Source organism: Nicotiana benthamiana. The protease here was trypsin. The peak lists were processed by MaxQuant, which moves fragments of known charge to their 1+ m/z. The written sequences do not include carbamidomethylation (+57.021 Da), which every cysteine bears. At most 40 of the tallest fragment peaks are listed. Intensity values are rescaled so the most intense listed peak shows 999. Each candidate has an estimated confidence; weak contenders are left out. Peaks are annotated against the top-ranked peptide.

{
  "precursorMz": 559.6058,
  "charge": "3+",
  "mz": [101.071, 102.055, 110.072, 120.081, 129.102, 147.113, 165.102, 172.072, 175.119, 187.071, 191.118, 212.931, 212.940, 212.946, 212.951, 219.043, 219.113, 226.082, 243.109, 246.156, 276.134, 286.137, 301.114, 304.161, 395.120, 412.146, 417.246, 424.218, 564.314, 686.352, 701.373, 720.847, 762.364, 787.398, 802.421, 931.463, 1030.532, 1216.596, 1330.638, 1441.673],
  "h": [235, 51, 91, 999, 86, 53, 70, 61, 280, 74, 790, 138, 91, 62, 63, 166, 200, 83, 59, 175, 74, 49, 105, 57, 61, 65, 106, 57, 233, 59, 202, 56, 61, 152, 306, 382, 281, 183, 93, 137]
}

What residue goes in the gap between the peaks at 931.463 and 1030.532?
The gap equals 99.069 and corresponds to valine (V), which has a residue mass of 99.068.

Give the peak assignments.
y1 = 175.119, y2 = 304.161, y3 = 417.246, y4 = 564.314, y5 = 701.373, y6 = 802.421, y7 = 931.463, y8 = 1030.532, y10 = 1216.596, y11 = 1330.638, b2 = 219.113, y12-NH3 = 1441.673, y12-H2O^2 = 720.847, a2 = 191.118, int NG = 172.072, int GE = 187.071, int QN = 243.109, int FQ = 276.134, int NGE = 301.114, immonium Q = 101.071, immonium E = 102.055, immonium H = 110.072, immonium F = 120.081

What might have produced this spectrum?
AFQNGEVETHFIER
Estimated confidence: 99%

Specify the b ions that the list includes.
b2.

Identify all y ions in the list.
y1, y2, y3, y4, y5, y6, y7, y8, y10 and y11.